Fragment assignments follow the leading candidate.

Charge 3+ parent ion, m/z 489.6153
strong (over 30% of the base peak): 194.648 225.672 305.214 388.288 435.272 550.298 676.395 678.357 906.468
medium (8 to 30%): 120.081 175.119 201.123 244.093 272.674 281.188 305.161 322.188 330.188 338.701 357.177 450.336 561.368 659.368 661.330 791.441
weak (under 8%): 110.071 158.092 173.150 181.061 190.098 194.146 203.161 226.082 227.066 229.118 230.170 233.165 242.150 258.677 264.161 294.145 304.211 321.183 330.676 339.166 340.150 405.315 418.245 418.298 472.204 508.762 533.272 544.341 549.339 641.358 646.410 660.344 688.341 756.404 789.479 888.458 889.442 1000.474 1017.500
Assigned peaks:
* 120.081 = immonium F
* 158.092 = y1-NH3
* 175.119 = y1
* 201.123 = internal-DL-CO
* 229.118 = internal-DL
* 242.150 = internal-LQ
* 244.093 = internal-QD
* 272.674 = b2-NH3^2+
* 281.188 = b2^2+
* 305.161 = y2-NH3
* 305.214 = intact tag
* 322.188 = y2
* 330.188 = b3-NH3^2+
* 330.676 = y5-H2O^2+
* 338.701 = b3^2+
* 357.177 = internal-QDL
* 405.315 = a1
* 418.245 = y3-NH3
* 435.272 = y3
* 472.204 = internal-DLQD
* 508.762 = y8-H2O^2+
* 533.272 = y4-NH3
* 544.341 = b2-NH3
* 550.298 = y4
* 561.368 = b2
* 659.368 = b3-NH3
* 660.344 = y5-H2O
* 661.330 = y5-NH3
* 676.395 = b3
* 678.357 = y5
* 789.479 = b4
* 791.441 = y6
* 888.458 = y7-H2O
* 889.442 = y7-NH3
* 906.468 = y7
* 1017.500 = y8-NH3
First choice: [TMTpro]-KQDLQDLFR, 0.60 / K[TMTpro]QDLQDLFR, 0.40
Same sequence; the site is what is uncertain.
Neutral mass: 1465.824 Da

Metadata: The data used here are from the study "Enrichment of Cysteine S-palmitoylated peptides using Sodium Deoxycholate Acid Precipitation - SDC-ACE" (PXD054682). Species listed for the study: Acyrthosiphon pisum and Mus musculus. Experimental condition: material: tissue membrane protein fraction (pooled TMT mix of six tissues); tmt channels: kidney, heart, brain, liver, brown adipose tissue, white adipose tissue (2 replicates each), tissue mixture; extract: SDC-ACE enriched de-palmitoylated peptides; method: TMTpro labelling, high pH RP fractionation, Orbitrap Exploris 480, HCD; fraction: high pH fraction 04. Proteolysis was carried out with trypsin. MS2 fragmentation method: HCD.